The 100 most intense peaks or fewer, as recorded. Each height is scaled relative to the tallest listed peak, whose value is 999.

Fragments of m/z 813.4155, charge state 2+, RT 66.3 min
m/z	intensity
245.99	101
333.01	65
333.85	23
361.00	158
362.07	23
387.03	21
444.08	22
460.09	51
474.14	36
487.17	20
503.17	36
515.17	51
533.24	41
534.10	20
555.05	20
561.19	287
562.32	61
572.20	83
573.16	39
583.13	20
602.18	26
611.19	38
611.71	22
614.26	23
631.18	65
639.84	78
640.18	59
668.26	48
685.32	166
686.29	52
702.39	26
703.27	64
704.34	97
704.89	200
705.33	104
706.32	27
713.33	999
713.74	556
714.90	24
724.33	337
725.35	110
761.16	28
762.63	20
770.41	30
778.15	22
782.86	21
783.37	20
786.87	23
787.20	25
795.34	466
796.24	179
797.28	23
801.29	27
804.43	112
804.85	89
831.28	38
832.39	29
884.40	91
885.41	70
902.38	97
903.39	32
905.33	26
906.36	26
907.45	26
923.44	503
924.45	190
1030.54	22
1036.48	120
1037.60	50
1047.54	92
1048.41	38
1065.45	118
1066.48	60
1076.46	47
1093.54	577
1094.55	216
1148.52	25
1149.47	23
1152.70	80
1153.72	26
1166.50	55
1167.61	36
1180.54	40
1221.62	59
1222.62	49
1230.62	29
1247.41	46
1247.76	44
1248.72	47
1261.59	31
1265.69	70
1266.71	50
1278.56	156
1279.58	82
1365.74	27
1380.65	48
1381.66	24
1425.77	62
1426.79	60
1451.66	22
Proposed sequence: TVFGQGLQAYTVDAR, 0.99
Calculated mass: 1624.8209 Da
Precursor mass error: -2.7 ppm
Matched intensity: 72%
Bond coverage: 13 of 14
Measured neutral mass: 1624.816 Da
Order taken from the database: T1-V2
Interpreted peaks:
y2 245.99
y3 361.00
y3+i 362.07
b4-H2O 387.03
y4 460.09
b5-H2O 515.17
b5 533.24
y5 561.19
b6-H2O 572.20
y11^2 611.19
b7-H2O 685.32
b7 703.27
y13-H2O^2 704.34
y13^2 713.33
y6 724.33
y6+i 725.35
y7 795.34
y7+i 796.24
precursor-H2O^2 804.43
b8 831.28
b9-H2O 884.40
b9 902.38
b9+i 903.39
y8-H2O 905.33
y8 923.44
y8+i 924.45
y9 1036.48
y9+i 1037.60
b10-H2O 1047.54
b10 1065.45
b10+i 1066.48
y10-NH3 1076.46
y10 1093.54
y10+i 1094.55
b11-H2O 1148.52
b11 1166.50
b11+i 1167.61
y11 1221.62
y11+i 1222.62
y12-NH3 1261.59
b12 1265.69
b12+i 1266.71
y12 1278.56
y12+i 1279.58
b13 1380.65
b13+i 1381.66
y13 1425.77
y13+i 1426.79
b14 1451.66

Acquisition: The sample was obtained from Rhizobium cf. leguminosarum. Conditions of this sample: material: whole cell lysate; treatment: sulfoquinovose. Cleaved with trypsin. Tandem mass spectra were obtained on LTQ Orbitrap Elite by means of CID fragmentation. Fragment masses are of low resolution, good to about 0.5 m/z.